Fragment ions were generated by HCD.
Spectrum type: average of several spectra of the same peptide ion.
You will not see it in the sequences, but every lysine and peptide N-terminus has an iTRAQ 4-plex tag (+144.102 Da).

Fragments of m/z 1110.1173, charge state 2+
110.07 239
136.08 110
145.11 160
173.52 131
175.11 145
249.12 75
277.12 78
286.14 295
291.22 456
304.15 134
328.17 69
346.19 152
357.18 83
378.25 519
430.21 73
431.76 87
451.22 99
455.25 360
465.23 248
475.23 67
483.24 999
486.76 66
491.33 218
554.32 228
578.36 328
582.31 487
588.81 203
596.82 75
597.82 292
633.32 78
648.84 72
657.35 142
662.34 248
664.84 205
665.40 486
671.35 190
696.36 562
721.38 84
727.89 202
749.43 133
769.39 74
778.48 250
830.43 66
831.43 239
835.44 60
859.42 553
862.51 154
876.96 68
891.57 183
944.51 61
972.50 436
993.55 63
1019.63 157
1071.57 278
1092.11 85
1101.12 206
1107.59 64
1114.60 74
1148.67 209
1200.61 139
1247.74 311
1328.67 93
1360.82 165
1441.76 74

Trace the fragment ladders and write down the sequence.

Taking the precursor at m/z 1110.1173 with its charge of 2+, we get a neutral mass of 2218.220 Da.

With water plus a proton (19.018) as the starting point, the y ladder from the C-terminus reads:
y1 291.22: +272.20 = K(+144.10)
y2 378.25: +87.03 = S
y3 491.33: +113.08 = L/I
y4 578.36: +87.03 = S
y5 665.40: +87.04 = S
y6 778.48: +113.08 = L/I
y7 891.57: +113.09 = L/I
y8 1019.63: +128.06 = Q
y9 1148.67: +129.04 = E
y10 1247.74: +99.07 = V
y11 1360.82: +113.08 = L/I
Remaining mass between the last y ion and MH+: 858.41 = residues not identified by this step

Stepping through the b ions from the N-terminus, beginning from a proton (1.007):
b ion 346.19: +345.18 = a mass that would fit N + S, after taking off the terminal +144.10
b ion 483.24: +137.05 = H
b ion 582.31: +99.07 = V
b ion 696.36: +114.05 = N
b ion 859.42: +163.06 = Y
b ion 972.50: +113.08 = L/I
b ion 1071.57: +99.07 = V
b ion 1200.61: +129.04 = E
b ion 1328.67: +128.06 = Q
b ion 1441.76: +113.09 = L/I

Reading, N- to C-terminus: <gap 345.18>HVNYLVEQLLSSLSK (unresolved stretches are given as masses). Leu and Ile weigh the same, so both are written L.

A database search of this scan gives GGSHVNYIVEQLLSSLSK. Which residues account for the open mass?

Gap 345.18 -> [+144.1021]-GGS (345.177)
Its calculated mass is 2218.220 Da, and the precursor gives 2218.220.

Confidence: 99%
Peak assignments: 291.22 = y_1 | 378.25 = y_2 | 491.33 = y_3 | 578.36 = y_4 | 665.40 = y_5 | 778.48 = y_6 | 891.57 = y_7 | 1019.63 = y_8 | 1148.67 = y_9 | 1247.74 = y_10 | 1360.82 = y_11 | 346.19 = b_3 | 483.24 = b_4 | 582.31 = b_5 | 696.36 = b_6 | 859.42 = b_7 | 972.50 = b_8 | 1071.57 = b_9 | 1200.61 = b_10 | 1328.67 = b_11 | 664.84 = b_11^2 | 1441.76 = b_12 | 721.38 = b_12^2 | 328.17 = b_3-H2O | 465.23 = b_4-H2O | 455.25 = a_4 | 554.32 = a_5 | 831.43 = a_7 | 944.51 = a_8 | 1101.12 = parent-H2O^2 | 357.18 = internal VEQ | 110.07 = imm. H | 136.08 = imm. Y | 145.11 = tag ion